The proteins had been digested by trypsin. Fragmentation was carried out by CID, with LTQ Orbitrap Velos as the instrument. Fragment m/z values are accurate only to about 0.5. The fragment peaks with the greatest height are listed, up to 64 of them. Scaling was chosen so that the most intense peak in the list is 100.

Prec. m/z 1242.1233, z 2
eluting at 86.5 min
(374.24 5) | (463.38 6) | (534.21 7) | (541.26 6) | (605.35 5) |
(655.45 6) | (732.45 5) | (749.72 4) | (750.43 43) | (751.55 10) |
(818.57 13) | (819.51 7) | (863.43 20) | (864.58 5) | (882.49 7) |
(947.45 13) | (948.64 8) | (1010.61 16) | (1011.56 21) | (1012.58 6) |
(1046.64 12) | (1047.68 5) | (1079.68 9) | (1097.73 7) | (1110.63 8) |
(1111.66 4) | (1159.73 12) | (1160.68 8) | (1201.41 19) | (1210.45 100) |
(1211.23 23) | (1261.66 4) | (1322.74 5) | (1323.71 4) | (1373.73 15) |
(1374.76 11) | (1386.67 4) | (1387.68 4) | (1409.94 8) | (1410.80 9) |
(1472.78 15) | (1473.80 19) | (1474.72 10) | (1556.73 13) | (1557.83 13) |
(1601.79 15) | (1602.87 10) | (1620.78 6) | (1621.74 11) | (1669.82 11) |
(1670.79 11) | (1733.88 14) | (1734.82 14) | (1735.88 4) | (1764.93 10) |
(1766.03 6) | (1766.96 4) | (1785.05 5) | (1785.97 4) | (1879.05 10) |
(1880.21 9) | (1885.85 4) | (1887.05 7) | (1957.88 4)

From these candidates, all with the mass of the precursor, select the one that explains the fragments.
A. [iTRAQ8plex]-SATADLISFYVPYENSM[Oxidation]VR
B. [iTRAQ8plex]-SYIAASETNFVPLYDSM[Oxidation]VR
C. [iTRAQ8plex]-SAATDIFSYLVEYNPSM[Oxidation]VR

Option C, [iTRAQ8plex]-SAATDIFSYLVEYNPSM[Oxidation]VR.

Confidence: 99%
Peaks accounted for: 463.38 (b2+), 534.21 (b3+), 605.35 (y5+), 732.45 (b5-H2O+), 750.43 (b5+), 751.55 (b5+ M+1), 863.43 (b6+), 882.49 (y7+), 1010.61 (b7+), 1011.56 (y8+), 1012.58 (y8+ M+1), 1046.64 (y18++), 1079.68 (b8-H2O+), 1097.73 (b8+), 1110.63 (y9+), 1111.66 (y9+ M+1), 1373.73 (b10+), 1374.76 (b10+ M+1), 1386.67 (y11+), 1387.68 (y11+ M+1), 1472.78 (b11+), 1473.80 (y12+), 1474.72 (y12+ M+1), 1601.79 (b12+), 1602.87 (b12+ M+1), 1620.78 (y13+), 1733.88 (y14+), 1734.82 (y14+ M+1), 1764.93 (b13+), 1766.03 (b13+ M+1), 1879.05 (b14+), 1880.21 (b14+ M+1), 1957.88 (b15-H2O+)